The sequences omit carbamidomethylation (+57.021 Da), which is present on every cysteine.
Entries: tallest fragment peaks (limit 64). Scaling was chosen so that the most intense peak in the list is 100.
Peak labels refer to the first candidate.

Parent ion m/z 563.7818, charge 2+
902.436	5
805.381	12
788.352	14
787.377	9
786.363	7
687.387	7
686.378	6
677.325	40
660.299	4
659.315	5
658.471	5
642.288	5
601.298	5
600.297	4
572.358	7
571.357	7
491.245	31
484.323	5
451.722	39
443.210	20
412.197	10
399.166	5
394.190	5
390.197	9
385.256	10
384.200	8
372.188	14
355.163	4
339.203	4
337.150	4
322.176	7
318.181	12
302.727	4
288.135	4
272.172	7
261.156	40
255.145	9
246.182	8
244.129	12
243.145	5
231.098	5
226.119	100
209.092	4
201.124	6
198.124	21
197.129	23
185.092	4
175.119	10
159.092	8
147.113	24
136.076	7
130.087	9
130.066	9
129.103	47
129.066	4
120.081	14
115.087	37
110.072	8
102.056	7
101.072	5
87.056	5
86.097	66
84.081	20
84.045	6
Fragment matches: a1 at 84.05, imm K-NH3 at 84.08, imm L/I at 86.10, imm N at 87.06, imm Q at 101.07, imm E at 102.06, y1-H2O at 129.10, y1-NH3 at 130.09, y1 at 147.11, imm W at 159.09, a2 at 197.13, int(PQ-CO) at 198.12, int(PQ) at 226.12, int(TE) at 231.10, y2-H2O at 243.15, y2-NH3 at 244.13, y2 at 261.16, int(WT) at 288.14, b3 at 322.18, int(LPQ) at 339.20, y3-H2O at 372.19, y3 at 390.20, y6-H2O++ at 394.19, int(PQW) at 412.20, y7-NH3++ at 443.21, y7++ at 451.72, y4 at 491.25, int(PQWTE) at 642.29, y5-H2O at 659.32, y5-NH3 at 660.30, y5 at 677.33, y6-H2O at 787.38, y6-NH3 at 788.35, y6 at 805.38, y7 at 902.44
Candidate sequences:
#1 (pyro)-QLPQWTENK (0.99)
Modifications: cyclisation to pyroglutamate on the N-terminus
Mass error: +3.2 ppm
Cleavages seen: 7 of 8
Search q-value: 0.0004
From protein: Vitellogenin-6 (vit-6, P18948)
Protein positions: 338-346
Protein's organism: Caenorhabditis elegans
Observed mass: 1125.549 Da
Likely co-fragmented peptide: KGDGEIEGLTDSVLPR/3 at m/z 562.63, with y1 at 175.12, y2 at 272.17, y3 at 385.26, y4 at 484.32, y5 at 571.36, b6 at 600.30, y6 at 686.38, b8 at 786.36

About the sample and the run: Organisms in this study: Caenorhabditis elegans and Homo sapiens. Proteins were proteolysed with trypsin. The spectra come from Q Exactive HF, and fragmentation was by HCD.